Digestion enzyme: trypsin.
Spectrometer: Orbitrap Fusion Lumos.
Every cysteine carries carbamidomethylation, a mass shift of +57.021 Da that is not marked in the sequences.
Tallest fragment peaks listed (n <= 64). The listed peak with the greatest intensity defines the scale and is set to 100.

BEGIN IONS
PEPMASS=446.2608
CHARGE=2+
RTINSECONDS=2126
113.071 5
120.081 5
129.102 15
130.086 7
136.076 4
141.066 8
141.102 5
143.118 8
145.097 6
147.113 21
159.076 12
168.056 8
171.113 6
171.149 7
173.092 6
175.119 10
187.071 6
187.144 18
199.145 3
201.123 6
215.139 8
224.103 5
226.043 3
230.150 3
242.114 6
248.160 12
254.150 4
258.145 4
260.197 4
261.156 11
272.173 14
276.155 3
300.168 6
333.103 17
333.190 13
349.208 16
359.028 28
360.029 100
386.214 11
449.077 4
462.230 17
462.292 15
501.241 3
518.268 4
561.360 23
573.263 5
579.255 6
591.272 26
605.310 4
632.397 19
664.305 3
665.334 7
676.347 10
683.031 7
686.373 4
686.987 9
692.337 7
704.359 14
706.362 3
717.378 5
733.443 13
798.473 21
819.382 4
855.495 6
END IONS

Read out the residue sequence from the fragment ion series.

At charge 2+, a precursor m/z of 446.2608 gives a neutral mass of 890.507 Da.

In the y series, reading runs from the C-terminus and begins at water plus a proton (19.018):
y1 147.113: +128.095 = K
y2 248.160: +101.047 = T
y3 349.208: +101.048 = T
y4 462.292: +113.084 = L/I
y5 561.360: +99.068 = V
y6 632.397: +71.037 = A
y7 733.443: +101.046 = T
Going from the last y ion to the whole peptide (MH+): 158.07 = a gap, perhaps A + S, or G + T

Putting the steps together: {158.07}TAVLTTK. This is not a full sequence. Read L as L or I.

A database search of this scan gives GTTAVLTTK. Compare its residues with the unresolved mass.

Gap 158.07 -> GT (158.069)
Total: 890.507 Da calculated, 890.507 Da from the precursor.

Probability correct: 0.99
Labelled peaks:
y1-H2O: 129.102
y1-NH3: 130.086
b2-H2O: 141.066
y1: 147.113
b2: 159.076
y2-H2O: 230.150
b3-H2O: 242.114
y2: 248.160
y3: 349.208
y4: 462.292
y5: 561.360
y6: 632.397
y7: 733.443